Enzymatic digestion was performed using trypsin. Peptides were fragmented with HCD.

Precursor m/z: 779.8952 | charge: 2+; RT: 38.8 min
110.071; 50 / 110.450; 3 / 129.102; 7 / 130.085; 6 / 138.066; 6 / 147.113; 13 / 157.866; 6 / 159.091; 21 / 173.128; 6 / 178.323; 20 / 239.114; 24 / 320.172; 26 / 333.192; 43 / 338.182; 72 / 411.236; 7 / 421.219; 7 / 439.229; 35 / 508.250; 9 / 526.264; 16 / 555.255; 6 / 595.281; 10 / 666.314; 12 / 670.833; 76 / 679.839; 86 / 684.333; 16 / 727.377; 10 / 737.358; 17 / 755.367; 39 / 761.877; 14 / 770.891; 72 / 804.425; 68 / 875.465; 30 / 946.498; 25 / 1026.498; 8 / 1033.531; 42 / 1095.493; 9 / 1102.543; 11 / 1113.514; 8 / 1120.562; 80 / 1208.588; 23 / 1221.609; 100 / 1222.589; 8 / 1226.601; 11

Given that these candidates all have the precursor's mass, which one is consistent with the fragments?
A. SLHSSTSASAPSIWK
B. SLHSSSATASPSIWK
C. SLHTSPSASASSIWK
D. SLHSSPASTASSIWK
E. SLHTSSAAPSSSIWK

E, i.e. SLHTSSAAPSSSIWK.

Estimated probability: 99%
Identified fragments: 110.071 -> H immonium, 129.102 -> y1-H2O, 130.085 -> y1-NH3, 147.113 -> y1, 159.091 -> W immonium, 173.128 -> a2, 239.114 -> int(HT), 320.172 -> b3-H2O, 333.192 -> y2, 338.182 -> b3, 411.236 -> a4, 421.219 -> b4-H2O, 439.229 -> b4, 508.250 -> b5-H2O, 526.264 -> b5, 595.281 -> b6-H2O, 666.314 -> b7-H2O, 670.833 -> y13-H2O++, 679.839 -> y13++, 684.333 -> b7, 727.377 -> y14-H2O++, 737.358 -> b8-H2O, 755.367 -> b8, 770.891 -> precursor-H2O++, 804.425 -> y7, 875.465 -> y8, 946.498 -> y9, 1033.531 -> y10, 1102.543 -> y11-H2O, 1113.514 -> b12, 1120.562 -> y11, 1208.588 -> b13-H2O, 1221.609 -> y12, 1226.601 -> b13